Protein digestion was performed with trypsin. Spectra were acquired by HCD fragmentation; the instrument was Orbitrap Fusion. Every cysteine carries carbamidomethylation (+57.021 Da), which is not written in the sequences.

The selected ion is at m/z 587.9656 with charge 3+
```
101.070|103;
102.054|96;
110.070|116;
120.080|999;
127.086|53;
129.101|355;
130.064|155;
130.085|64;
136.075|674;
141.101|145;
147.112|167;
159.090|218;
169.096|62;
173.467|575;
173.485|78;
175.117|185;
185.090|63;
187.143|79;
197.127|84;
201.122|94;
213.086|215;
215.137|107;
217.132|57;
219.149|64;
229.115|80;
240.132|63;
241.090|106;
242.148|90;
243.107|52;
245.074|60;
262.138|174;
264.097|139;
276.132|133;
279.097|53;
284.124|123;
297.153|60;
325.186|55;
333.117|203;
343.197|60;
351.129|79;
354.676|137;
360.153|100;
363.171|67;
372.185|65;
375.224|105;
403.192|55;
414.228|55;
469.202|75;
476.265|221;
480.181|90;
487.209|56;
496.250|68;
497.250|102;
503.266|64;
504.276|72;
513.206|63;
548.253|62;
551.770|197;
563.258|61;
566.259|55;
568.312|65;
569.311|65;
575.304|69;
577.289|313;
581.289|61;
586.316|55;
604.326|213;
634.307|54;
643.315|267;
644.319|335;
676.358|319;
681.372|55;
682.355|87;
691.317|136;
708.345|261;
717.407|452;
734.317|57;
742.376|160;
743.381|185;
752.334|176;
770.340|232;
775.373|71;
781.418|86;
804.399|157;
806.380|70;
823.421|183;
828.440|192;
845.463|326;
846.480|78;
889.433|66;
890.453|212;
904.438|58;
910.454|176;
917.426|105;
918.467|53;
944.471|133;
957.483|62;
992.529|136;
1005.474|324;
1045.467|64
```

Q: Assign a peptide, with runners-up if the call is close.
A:
#1 EKGDGPWFQIQTLDK (0.99)

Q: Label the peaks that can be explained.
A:
imm Q: 101.070
a1: 102.054
imm F: 120.080
y1-H2O: 129.101
y1-NH3: 130.085
y1: 147.112
imm W: 159.090
b2-H2O: 240.132
y2: 262.138
b6-NH3++: 284.124
b3-H2O: 297.153
int IQT-H2O: 325.186
int IQT: 343.197
y3: 375.224
y7-H2O++: 414.228
b5-H2O: 469.202
y4: 476.265
b5: 487.209
b6-H2O: 566.259
y9-NH3++: 581.289
y5-H2O: 586.316
y5: 604.326
y6: 717.407
b7-H2O: 752.334
b7: 770.340
y7-NH3: 828.440
y7: 845.463
y8: 992.529
b9: 1045.467

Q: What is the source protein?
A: Ubiquitin carboxyl-terminal hydrolase 13 (H4Q32_012128, A0ABQ8MNX9), residues 116 to 130.

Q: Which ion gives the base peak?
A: Peak m/z 120.080 -> imm F: the immonium ion of phenylalanine.